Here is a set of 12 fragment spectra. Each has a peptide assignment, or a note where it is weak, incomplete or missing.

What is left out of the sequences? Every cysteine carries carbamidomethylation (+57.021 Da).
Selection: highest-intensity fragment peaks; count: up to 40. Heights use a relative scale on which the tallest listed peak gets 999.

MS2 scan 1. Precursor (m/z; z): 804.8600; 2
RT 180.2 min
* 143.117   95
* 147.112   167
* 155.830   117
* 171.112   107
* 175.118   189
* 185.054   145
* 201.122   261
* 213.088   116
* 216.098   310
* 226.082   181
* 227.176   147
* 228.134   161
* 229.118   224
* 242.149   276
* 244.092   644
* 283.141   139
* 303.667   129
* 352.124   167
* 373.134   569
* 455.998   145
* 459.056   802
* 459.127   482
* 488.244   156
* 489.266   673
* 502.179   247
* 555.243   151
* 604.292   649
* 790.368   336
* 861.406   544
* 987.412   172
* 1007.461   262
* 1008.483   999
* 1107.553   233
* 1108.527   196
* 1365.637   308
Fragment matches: y1 at 147.112, internal EV-CO at 201.122, a2 at 216.098, b2-H2O at 226.082, internal EV at 229.118, b2 at 244.092, b3 at 373.134, y4 at 489.266, b4 at 502.179, y5 at 604.292, y6 at 790.368, y7 at 861.406, b8-H2O at 987.412, y8 at 1008.483, y9 at 1107.553, y11 at 1365.637
Peptide matches: {"NEEEVFAWN[Deamidated]NEVK": 0.95}
Neutral mass: 1607.705 Da | Residues whose order the peaks leave open: N1-E2, N10-V12

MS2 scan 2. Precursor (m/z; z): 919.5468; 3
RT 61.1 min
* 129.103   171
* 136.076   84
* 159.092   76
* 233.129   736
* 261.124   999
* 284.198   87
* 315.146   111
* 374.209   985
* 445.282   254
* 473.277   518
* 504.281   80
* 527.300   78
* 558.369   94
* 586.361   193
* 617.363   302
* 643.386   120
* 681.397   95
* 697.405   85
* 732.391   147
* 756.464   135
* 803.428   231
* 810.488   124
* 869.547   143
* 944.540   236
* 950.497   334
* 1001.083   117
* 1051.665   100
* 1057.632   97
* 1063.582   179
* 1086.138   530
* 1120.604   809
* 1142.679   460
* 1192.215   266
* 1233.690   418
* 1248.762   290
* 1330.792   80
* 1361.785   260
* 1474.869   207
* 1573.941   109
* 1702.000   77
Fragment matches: immonium Y at 136.076, immonium W at 159.092, a2 at 233.129, b2 at 261.124, internal LGL at 284.198, internal WQ at 315.146, b3 at 374.209, a4 at 445.282, b4 at 473.277, y4 at 504.281, internal LWQV at 527.300, a5 at 558.369, b5 at 586.361, y5 at 617.363, b6 at 643.386, y12++ at 681.397, y6 at 732.391, b7 at 756.464, y7 at 803.428, b8 at 869.547, y16++ at 944.540, y8 at 950.497, y17++ at 1001.083, y18++ at 1057.632, y9 at 1063.582, y19++ at 1086.138, y10 at 1120.604, y20++ at 1142.679, y21++ at 1192.215, y11 at 1233.690, y22++ at 1248.762, y12 at 1361.785, y13 at 1474.869, y14 at 1573.941, y15 at 1702.000
Peptide matches: {"PYLVLGLLWQVIKIGLFADIELSR": 0.99}
Neutral mass: 2755.619 Da | Residues whose order the peaks leave open: P1-Y2, E21-R24

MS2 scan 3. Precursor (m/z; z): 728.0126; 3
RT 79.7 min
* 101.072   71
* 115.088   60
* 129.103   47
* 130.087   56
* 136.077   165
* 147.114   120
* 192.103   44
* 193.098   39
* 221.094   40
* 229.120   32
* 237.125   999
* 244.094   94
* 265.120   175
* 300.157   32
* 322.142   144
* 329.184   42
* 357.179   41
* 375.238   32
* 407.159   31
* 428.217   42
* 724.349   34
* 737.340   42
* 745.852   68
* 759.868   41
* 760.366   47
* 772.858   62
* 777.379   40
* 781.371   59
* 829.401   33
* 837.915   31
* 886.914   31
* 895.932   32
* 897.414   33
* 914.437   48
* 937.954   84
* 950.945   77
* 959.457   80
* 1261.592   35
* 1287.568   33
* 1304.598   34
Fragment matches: immonium Q at 101.072, y1-H2O at 129.103, y1-NH3 at 130.087, immonium Y at 136.077, y1 at 147.114, internal YG-CO at 193.098, internal YG at 221.094, internal DL at 229.120, a2 at 237.125, internal GAD at 244.094, b2 at 265.120, internal ADL at 300.157, b3 at 322.142, internal GADL at 357.179, y3 at 375.238, internal YGAD at 407.159, y13-NH3++ at 737.340, y13++ at 745.852, y14-NH3++ at 772.858, y7 at 777.379, y14++ at 781.371, y15-NH3++ at 829.401, y15++ at 837.915, y16-NH3++ at 886.914, y8-NH3 at 897.414, y8 at 914.437, y18-NH3++ at 950.945, y18++ at 959.457, y11-NH3 at 1287.568, y11 at 1304.598
Peptide matches: {"TYGADLASVDFQHASEDAR[Deamidated]K": 0.98}
Neutral mass: 2181.016 Da | Residues whose order the peaks leave open: T1-Y2, A4-D5, S8-V9, D10-Q12, A14-D17, A18-R19

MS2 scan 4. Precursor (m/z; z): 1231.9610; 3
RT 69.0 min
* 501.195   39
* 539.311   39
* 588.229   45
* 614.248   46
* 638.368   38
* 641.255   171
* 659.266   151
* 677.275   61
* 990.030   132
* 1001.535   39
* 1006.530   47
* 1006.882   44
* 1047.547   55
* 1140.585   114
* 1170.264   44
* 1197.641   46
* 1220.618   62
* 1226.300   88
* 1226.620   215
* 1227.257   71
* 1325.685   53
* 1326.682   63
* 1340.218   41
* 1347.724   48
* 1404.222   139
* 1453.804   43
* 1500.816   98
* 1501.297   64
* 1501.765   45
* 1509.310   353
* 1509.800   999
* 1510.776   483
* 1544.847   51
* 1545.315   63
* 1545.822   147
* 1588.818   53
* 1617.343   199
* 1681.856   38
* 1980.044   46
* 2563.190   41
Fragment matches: b6-H2O at 501.195, y4 at 539.311, b7-H2O at 588.229, y5 at 638.368, b8-H2O at 659.266, b8 at 677.275, y16++ at 990.030, y17++ at 1047.547, y19++ at 1140.585, b24++ at 1220.618, p-NH3+++ at 1226.300, y11 at 1325.685, y11 13C at 1326.682, y24++ at 1404.222, y12 at 1453.804, y26++ at 1509.310, y26++ 13C at 1509.800
Peptide matches: {"TSGSEGSAPINNSVISVDYKSFKATWTEVVHINR": 0.90}
Neutral mass: 3692.861 Da | Residues whose order the peaks leave open: T1-A8, P9-I10, N11-I15, S16-V17, Y19-F22, T25-V29, H31-R34

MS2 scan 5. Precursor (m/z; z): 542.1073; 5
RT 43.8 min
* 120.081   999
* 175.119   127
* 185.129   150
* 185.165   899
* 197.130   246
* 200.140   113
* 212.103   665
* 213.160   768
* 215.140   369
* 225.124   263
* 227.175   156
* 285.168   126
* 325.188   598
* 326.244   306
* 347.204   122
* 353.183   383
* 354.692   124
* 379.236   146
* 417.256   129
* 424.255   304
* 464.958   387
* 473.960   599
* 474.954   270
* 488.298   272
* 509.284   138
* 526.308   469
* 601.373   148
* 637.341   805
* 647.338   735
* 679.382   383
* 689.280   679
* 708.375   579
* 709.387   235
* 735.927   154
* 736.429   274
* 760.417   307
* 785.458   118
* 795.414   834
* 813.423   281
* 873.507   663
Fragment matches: y1 at 175.119, a2 at 215.140, b2-H2O at 225.124, internal PNI at 325.188, internal IVI at 326.244, b3-H2O at 353.183, b6-H2O++ at 354.692, y3 at 417.256, internal PNIV at 424.255, y4 at 488.298, b4-H2O at 509.284, internal LQRQ at 526.308, y5 at 601.373, b5-H2O at 637.341, y13++ at 679.382, b6-H2O at 708.375, y14++ at 735.927, y14++ 13C at 736.429, y15++ at 785.458, b7-H2O at 795.414, b7 at 813.423
Peptide matches: {"ELQRQASPNIVIALSGNKADLANKR": 0.90}
Neutral mass: 2705.500 Da | Residues whose order the peaks leave open: E1-S7, P8-I10, A13-D20, N23-K24

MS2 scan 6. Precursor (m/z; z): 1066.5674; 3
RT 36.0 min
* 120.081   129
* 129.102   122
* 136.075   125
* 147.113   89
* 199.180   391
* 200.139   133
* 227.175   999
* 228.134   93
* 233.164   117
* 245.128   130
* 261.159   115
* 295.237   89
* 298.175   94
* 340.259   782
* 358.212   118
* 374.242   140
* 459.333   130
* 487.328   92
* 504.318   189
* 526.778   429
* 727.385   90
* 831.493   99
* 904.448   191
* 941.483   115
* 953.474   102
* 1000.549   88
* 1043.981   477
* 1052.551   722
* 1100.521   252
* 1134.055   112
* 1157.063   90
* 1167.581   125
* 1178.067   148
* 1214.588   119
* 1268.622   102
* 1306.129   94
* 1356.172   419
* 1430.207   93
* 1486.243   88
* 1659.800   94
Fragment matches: immonium F at 120.081, immonium Y at 136.075, a2 at 199.180, b2 at 227.175, internal LF-CO at 233.164, internal FP at 245.128, internal LF at 261.159, internal LSP at 298.175, b3 at 340.259, internal LFP at 358.212, internal LLF at 374.242, a4 at 459.333, b4 at 487.328, y8++ at 526.778, y5 at 727.385, y23+++ at 953.474, y8 at 1052.551, y18++ at 1134.055, y9 at 1167.581, y10 at 1268.622, y22++ at 1356.172, y24++ at 1486.243
Peptide matches: {"LLLFPFLSPQRDPEIYTDPEVFKYNR": 0.90}
Neutral mass: 3196.680 Da | Residues whose order the peaks leave open: P5-S8, P9-Y16, P19-V21, F22-R26

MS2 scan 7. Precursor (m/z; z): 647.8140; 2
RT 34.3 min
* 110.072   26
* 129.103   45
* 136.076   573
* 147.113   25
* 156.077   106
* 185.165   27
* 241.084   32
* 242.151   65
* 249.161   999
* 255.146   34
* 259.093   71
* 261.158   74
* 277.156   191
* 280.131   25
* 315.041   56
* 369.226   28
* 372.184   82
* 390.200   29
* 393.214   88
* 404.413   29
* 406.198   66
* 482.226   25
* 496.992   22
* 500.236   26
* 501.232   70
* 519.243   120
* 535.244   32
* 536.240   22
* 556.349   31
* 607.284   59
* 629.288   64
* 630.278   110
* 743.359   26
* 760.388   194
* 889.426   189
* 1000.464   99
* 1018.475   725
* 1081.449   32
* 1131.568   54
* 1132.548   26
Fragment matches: y1-H2O at 129.103, immonium Y at 136.076, y1 at 147.113, internal EE-H2O at 241.084, internal LQ at 242.151, a2 at 249.161, internal EE at 259.093, y2 at 261.158, b2 at 277.156, y3 at 390.200, b3 at 406.198, internal EELQ at 500.236, y4-H2O at 501.232, y4 at 519.243, b4 at 535.244, y5-H2O at 629.288, y5-NH3 at 630.278, y6-NH3 at 743.359, y6 at 760.388, y7 at 889.426, y8-H2O at 1000.464, y8 at 1018.475, y9 at 1131.568
Peptide matches: {"YIEELQQ[Deamidated]ENK": 0.99}
Neutral mass: 1293.613 Da | Residues whose order the peaks leave open: L5-Q6

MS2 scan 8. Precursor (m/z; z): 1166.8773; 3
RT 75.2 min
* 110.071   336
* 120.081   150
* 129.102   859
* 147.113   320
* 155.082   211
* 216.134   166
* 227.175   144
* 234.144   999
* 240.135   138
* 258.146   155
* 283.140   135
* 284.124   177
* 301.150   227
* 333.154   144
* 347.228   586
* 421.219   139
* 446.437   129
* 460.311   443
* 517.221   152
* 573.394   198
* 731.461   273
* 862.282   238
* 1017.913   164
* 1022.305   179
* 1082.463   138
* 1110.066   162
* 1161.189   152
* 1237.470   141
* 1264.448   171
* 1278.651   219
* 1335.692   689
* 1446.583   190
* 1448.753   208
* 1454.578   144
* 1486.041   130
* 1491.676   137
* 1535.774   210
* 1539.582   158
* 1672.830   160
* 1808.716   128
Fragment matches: immonium H at 110.071, immonium F at 120.081, y1-H2O at 129.102, y1 at 147.113, y2-H2O at 216.134, internal LL at 227.175, y2 at 234.144, b2-H2O at 283.140, b2-NH3 at 284.124, b2 at 301.150, internal QGF at 333.154, y3 at 347.228, y4 at 460.311, b4 at 517.221, y5 at 573.394, y7 at 731.461, b7-NH3 at 862.282, b8-NH3 at 1022.305, b18++ at 1082.463, y23++ at 1110.066, p-NH3+++ at 1161.189, y14 at 1278.651, y15 at 1335.692, y16 at 1448.753, y29++ at 1491.676, y17 at 1535.774, y18 at 1672.830, b15-H2O at 1808.716
Peptide matches: {"[Carbamyl]-KESESCDCLQGFQLTHSLGGGTGSGMGTLLISK": 0.90}
Neutral mass: 3497.610 Da | Residues whose order the peaks leave open: K1-E2, S3-E4, S5-Q10, G11-T15, G20-M26, G27-T28

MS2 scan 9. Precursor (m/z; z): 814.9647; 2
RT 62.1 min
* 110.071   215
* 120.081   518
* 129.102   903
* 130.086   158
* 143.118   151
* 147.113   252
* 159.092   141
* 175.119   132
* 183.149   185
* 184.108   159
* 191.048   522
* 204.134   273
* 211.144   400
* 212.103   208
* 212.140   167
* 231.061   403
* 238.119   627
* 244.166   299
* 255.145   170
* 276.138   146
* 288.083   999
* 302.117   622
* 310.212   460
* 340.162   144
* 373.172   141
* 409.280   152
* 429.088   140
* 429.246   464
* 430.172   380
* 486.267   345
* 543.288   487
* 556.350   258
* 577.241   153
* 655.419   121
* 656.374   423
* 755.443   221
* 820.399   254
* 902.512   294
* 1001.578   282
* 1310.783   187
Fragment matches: immonium F at 120.081, y1-H2O at 129.102, y1-NH3 at 130.086, y1 at 147.113, internal PL-CO at 183.149, b1 at 191.048, y2 at 204.134, internal PL at 211.144, internal GGP at 212.103, b2-CH4SO at 255.145, b2-NH3 at 302.117, internal PLV at 310.212, internal PLVV at 409.280, y5 at 429.246, y6 at 486.267, y7 at 543.288, internal PLVVF at 556.350, internal PLVVFV at 655.419, y8 at 656.374, y9 at 755.443, y10 at 902.512, y11 at 1001.578, y14 at 1310.783
Peptide matches: {"[Carbamyl]-M[Oxidation]KPLVVFVLGGPGAGK": 0.99}
Neutral mass: 1627.915 Da | Residues whose order the peaks leave open: P3-V5, P12-A14

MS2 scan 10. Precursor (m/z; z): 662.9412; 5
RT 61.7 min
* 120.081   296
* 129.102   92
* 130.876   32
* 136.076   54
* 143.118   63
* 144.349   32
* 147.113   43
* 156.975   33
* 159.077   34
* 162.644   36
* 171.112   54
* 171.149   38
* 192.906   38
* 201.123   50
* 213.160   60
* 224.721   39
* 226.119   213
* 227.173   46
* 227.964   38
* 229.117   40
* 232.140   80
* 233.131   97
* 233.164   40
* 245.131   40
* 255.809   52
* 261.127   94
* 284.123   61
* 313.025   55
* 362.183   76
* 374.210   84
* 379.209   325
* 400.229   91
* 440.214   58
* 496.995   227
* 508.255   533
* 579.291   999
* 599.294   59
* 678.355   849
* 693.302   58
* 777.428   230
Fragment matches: immonium F at 120.081, internal AV-CO at 143.118, internal SA at 159.077, internal AV at 171.112, internal LS at 201.123, internal PQ at 226.119, y2 at 232.140, a2 at 233.131, b2 at 261.127, y3-NH3 at 362.183, b3 at 374.210, y3 at 379.209, internal PQVD at 440.214, y4 at 508.255, y5 at 579.291, y6 at 678.355, y7 at 777.428
Peptide matches: {"M[Oxidation]LLELSEEHKEHLAFLPQVDSAVVAEFGR": 0.90}
Neutral mass: 3309.670 Da | Residues whose order the peaks leave open: M1-L2, E4-A22, G28-R29

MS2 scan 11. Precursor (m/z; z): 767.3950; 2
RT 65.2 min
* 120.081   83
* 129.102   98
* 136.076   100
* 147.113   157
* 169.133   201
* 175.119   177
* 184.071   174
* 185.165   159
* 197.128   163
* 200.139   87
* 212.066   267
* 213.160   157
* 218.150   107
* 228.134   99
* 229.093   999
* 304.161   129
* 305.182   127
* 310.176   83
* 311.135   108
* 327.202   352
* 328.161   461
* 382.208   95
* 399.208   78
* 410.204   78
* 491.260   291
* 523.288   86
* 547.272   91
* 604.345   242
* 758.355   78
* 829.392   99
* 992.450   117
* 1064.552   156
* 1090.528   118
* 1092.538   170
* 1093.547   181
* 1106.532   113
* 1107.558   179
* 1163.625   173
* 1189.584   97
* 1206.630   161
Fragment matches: y1-H2O at 129.102, y1 at 147.113, y2-H2O at 200.139, b2-NH3 at 212.066, y2 at 218.150, b2 at 229.093, y3 at 305.182, b3-NH3 at 311.135, b3 at 328.161, b4-NH3 at 410.204, y4 at 491.260, y5 at 604.345, y9-NH3 at 1090.528, y9 at 1107.558, y10 at 1206.630
Peptide matches: {"NNVVN[Deamidated]TMRLWSAK": 0.80, "NNVVNTMR[Deamidated]LWSAK": 0.20}
Neutral mass: 1532.775 Da

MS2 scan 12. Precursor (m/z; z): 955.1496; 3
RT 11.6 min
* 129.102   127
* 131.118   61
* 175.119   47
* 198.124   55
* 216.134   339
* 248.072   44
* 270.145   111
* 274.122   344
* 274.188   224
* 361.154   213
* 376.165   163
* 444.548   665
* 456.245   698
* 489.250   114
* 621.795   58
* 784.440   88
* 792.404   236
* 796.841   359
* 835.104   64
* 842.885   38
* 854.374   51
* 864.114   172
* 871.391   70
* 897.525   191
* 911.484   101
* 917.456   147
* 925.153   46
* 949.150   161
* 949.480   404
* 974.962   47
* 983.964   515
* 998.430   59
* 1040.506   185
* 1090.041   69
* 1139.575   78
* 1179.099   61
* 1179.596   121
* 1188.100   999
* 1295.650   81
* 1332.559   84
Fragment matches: y1 at 175.119, internal SK-H2O at 198.124, internal SK at 216.134, internal CS at 248.072, b2 at 274.122, y2 at 274.188, b3 at 361.154, internal CSK at 376.165, y8++ at 456.245, b4 at 489.250, y11++ at 621.795, b7 at 784.440, y23+++ at 835.104, y15++ at 842.885, y24+++ at 864.114, y16++ at 871.391, b8 at 897.525, y8 at 911.484, y25+++ at 917.456, p-H2O+++ at 949.150, p-NH3+++ at 949.480, y18-H2O++ at 974.962, y18++ at 983.964, y19++ at 1040.506, y20++ at 1090.041, y21++ at 1139.575, y22-H2O++ at 1179.099, y22-NH3++ at 1179.596, y22++ at 1188.100
Peptide matches: {"ICSKPVVLPKGPESESEDHRASGEVR": 0.99}
Neutral mass: 2862.427 Da | Residues whose order the peaks leave open: P9-K10, P12-E15, S16-D18, H19-E24

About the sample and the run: organism=Homo sapiens. The peptides come from proteins digested with trypsin. Fragmented using HCD.